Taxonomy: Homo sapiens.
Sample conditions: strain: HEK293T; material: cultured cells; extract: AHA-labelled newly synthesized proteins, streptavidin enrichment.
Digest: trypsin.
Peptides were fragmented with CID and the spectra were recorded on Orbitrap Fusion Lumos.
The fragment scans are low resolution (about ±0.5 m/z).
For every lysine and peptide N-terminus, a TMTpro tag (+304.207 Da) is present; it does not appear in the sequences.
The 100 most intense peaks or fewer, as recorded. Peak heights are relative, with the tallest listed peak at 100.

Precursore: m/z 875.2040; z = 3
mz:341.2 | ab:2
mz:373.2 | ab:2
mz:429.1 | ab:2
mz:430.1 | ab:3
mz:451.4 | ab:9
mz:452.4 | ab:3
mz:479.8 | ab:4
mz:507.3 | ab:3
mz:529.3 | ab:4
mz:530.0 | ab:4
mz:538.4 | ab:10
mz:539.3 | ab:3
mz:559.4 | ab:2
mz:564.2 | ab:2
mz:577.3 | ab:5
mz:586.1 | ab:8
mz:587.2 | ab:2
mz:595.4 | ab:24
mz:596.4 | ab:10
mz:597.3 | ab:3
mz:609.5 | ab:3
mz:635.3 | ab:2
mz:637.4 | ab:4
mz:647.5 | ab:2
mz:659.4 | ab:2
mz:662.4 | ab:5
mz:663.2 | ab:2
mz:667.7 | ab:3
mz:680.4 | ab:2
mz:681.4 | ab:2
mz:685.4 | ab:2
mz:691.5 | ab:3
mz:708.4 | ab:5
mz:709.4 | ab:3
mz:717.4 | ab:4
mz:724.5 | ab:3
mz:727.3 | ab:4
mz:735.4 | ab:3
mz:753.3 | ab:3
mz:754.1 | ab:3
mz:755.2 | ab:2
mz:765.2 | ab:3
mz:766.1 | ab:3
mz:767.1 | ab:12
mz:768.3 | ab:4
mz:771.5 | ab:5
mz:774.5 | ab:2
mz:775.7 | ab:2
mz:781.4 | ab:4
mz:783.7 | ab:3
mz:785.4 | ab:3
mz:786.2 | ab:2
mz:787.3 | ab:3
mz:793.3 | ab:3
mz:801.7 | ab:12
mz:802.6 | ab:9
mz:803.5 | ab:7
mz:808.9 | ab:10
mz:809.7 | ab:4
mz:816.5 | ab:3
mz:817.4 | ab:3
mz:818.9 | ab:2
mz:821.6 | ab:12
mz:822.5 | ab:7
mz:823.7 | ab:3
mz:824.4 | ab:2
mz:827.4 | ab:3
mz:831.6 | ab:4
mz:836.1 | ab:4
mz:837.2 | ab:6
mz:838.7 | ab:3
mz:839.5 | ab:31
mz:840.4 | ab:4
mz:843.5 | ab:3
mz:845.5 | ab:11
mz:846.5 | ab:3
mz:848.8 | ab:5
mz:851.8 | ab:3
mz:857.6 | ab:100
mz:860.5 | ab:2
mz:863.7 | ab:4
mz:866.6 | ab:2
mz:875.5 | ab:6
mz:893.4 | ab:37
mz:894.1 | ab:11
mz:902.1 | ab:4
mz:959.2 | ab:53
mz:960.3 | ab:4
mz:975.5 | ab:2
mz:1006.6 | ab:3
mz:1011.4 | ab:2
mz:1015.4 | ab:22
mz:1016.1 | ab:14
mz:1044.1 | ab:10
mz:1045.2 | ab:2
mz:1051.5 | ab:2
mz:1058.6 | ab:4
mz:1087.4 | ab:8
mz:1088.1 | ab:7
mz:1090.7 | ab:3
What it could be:
1) IGEVALAVIFDVASIILGSK [probable, 90%]
Modifications: only the fixed ones; Formula: C110[13C]14H209N23[15N]4O33; Calculated monoisotopic mass: 2622.5857 Da; Intensity explained: 22%; Bond coverage: 6 of 19; Precursor neutral mass: 2622.590 Da; Residues whose order the peaks leave open: I1-A5, L6-S14
Ion assignments: 451.4 = y1, 538.4 = y2, 595.4 = y3, 821.6 = y5, 774.5 = b5, 845.5 = b14++, 1015.4 = b17++, 893.4 = b15-H2O++, 452.4 = y1 M+1, 539.3 = y2 M+1, 596.4 = y3 M+1, 822.5 = y5 M+1